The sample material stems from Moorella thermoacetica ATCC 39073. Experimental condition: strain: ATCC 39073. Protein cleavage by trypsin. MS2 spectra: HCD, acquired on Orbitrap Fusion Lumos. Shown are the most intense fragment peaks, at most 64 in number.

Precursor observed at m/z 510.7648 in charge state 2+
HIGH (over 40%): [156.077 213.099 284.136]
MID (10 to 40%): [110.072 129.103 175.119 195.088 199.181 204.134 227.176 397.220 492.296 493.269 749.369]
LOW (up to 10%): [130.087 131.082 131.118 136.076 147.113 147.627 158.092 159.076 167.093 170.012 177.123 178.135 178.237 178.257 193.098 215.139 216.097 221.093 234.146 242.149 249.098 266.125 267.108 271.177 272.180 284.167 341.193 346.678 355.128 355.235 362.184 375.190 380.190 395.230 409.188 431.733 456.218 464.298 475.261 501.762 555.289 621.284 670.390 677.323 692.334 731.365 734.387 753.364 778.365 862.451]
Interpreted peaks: y(1)-18 (129.10) | y(1)-17 (130.09) | a(2) (131.08) | y(1) (147.11) | b(2) (159.08) | b(3) (216.10) | y(9)^2+ (431.73) | p-18^2+ (501.76) | y(7)-64 (670.39) | y(7) (734.39) | y(9) (862.45)
Peptide candidates:
- SAGAGAQLM[Oxidation]AK	low, 50%
- GTGELSELSK	very low, 5%
Measured neutral mass: 1019.515 Da